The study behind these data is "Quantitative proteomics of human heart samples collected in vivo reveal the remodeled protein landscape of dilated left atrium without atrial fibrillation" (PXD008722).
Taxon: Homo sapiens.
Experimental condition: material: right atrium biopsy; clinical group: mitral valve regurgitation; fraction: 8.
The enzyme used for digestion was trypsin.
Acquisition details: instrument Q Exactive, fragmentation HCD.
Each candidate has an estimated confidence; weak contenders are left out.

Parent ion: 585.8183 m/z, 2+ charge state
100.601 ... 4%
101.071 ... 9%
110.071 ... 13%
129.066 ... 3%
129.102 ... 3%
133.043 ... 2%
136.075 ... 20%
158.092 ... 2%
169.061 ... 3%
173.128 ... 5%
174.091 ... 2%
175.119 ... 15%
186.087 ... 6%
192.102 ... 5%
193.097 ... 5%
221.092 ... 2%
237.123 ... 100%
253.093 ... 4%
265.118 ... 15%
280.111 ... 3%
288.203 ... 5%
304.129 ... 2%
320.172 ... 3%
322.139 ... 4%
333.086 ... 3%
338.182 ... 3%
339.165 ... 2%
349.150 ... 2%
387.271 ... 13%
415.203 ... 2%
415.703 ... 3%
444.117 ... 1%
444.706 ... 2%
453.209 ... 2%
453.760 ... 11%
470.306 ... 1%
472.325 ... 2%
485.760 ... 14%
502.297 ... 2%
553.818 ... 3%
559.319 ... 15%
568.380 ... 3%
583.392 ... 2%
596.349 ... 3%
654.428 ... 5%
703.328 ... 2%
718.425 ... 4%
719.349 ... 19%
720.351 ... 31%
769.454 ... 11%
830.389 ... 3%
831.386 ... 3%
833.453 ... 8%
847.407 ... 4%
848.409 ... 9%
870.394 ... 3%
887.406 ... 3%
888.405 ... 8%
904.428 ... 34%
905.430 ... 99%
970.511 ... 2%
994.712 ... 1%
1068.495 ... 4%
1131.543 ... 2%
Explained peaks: 175.119 [y_1 +R]; 387.271 [y_3 +IV]; 718.425 [y_6 +AIM[+15.9949]]; 833.453 [y_7 +D]; 970.511 [y_8 +H]; 485.760 [y_8(2+)]; 338.182 [b_3 +SLH]; 453.209 [b_4 +D]; 158.092 [y_1-NH3]; 470.306 [y_4-CH4SO]; 583.392 [y_5-CH4SO]; 654.428 [y_6-CH4SO]; 769.454 [y_7-CH4SO]; 453.760 [y_8-CH4SO(2+)]; 320.172 [b_3-H2O]; 173.128 [a_2]; 553.818 [p-CH4SO(2+)]; 110.071 [imm H]
Candidates, best first:
* SLHDAIM[+15.9949]IVR (confidence 0.90)
Modified residues: oxidation on M7
Source protein: T-complex protein 1 subunit eta (CCT7, Q99832)
Neutral mass: 1169.622 Da